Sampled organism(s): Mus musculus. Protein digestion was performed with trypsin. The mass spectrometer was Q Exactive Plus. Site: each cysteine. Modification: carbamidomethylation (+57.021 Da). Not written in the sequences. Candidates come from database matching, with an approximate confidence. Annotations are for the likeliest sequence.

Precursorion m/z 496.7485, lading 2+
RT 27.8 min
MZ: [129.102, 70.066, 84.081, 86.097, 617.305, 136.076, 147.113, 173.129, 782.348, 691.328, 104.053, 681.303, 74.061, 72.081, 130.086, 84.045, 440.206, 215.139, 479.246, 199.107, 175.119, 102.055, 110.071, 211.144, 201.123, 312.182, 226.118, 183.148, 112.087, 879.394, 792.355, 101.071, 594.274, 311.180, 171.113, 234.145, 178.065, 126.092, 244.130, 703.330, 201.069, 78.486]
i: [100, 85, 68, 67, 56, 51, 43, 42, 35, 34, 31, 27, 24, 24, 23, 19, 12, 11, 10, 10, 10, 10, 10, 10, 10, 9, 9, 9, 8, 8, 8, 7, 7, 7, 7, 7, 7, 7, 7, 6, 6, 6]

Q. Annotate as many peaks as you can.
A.
* 70.066 = imm P
* 74.061 = imm T
* 84.081 = imm K-NH3
* 86.097 = imm L/I
* 129.102 = y1-H2O
* 130.086 = y1-NH3
* 147.113 = y1
* 183.148 = a2
* 211.144 = b2
* 234.145 = y2
* 440.206 = y9++
* 479.246 = y5
* 594.274 = y6
* 681.303 = y7
* 782.348 = y8
* 879.394 = y9

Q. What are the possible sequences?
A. LPTSDGSTSK (near certain)